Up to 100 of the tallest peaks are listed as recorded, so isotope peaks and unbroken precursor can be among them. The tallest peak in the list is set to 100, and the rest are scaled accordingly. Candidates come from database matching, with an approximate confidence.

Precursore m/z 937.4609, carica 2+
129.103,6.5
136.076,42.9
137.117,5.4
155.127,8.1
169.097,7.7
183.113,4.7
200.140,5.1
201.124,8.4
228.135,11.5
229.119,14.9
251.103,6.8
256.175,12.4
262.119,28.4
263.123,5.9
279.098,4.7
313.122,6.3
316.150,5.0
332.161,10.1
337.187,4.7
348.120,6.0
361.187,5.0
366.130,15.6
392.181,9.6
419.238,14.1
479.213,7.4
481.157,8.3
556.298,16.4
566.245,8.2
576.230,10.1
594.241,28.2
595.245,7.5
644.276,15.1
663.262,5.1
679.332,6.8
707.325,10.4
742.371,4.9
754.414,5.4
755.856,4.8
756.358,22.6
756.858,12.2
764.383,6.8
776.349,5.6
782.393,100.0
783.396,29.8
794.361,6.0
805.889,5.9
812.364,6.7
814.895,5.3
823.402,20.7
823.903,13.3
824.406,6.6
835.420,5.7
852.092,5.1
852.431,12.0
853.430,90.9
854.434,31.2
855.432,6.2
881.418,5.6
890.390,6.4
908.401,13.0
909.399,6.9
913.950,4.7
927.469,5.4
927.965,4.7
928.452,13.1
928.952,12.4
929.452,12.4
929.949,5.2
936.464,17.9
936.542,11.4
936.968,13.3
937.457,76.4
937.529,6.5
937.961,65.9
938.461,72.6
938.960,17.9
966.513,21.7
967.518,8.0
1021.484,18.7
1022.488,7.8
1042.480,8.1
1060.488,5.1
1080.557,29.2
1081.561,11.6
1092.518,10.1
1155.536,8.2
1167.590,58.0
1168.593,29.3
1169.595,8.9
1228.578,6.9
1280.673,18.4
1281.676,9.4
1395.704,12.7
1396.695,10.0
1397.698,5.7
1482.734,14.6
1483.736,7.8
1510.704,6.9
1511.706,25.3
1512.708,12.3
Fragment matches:
155.127,y_1
256.175,y_2
419.238,y_3
556.298,y_4
782.393,y_6
853.430,y_7
966.513,y_8
1080.557,y_9
1167.590,y_10
1280.673,y_11
1395.704,y_12
1482.734,y_13
823.402,y_14++
229.119,b_2
392.181,b_3
479.213,b_4
594.241,b_5
707.325,b_6
794.361,b_7
908.401,b_8
1021.484,b_9
1092.518,b_10
137.117,y_1-H2O
764.383,y_6-H2O
835.420,y_7-H2O
814.895,y_14-NH3++
576.230,b_5-H2O
776.349,b_7-H2O
890.390,b_8-H2O
201.124,a_2
566.245,a_5
679.332,a_6
928.452,p-H2O++
937.457,p++
169.097,AP internal
200.140,NI-CO internal
228.135,NI internal
251.103,YS internal
279.098,DY internal
316.150,SDL internal
348.120,DYS-H2O internal
366.130,DYS internal
481.157,DYSD internal
136.076,Imm-Y
595.245,b_5 isotope
783.396,y_6 isotope
823.903,y_14++ isotope
824.406,y_14++ 2nd isotope
854.434,y_7 isotope
855.432,y_7 2nd isotope
909.399,b_8 isotope
928.952,p-H2O++ isotope
929.452,p-H2O++ 2nd isotope
929.949,p-H2O++ 3rd isotope
937.961,p++ isotope
938.461,p++ 2nd isotope
938.960,p++ 3rd isotope
967.518,y_8 isotope
1022.488,b_9 isotope
1081.561,y_9 isotope
1168.593,y_10 isotope
1169.595,y_10 2nd isotope
1281.676,y_11 isotope
1396.695,y_12 isotope
1397.698,y_12 2nd isotope
1483.736,y_13 isotope
Best hit: IDYSDLSNIAPEHYTK(+8.01) (0.99)
PTMs: a heavy SILAC label on K16
Cleavages seen: 13 of 15
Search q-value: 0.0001

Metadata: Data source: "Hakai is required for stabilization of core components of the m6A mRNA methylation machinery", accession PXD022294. The sample was sourced from Drosophila melanogaster. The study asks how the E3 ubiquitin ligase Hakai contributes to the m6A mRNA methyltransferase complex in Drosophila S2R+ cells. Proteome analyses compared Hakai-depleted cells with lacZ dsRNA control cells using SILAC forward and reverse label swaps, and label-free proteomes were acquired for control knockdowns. Sample conditions: strain: S2R+; material: cells; silac mix: Hakai knockdown (heavy) vs lacZ control knockdown (light), forward. Enzyme used for proteolysis: trypsin. Fragmentation by HCD; spectra measured on Q Exactive Plus.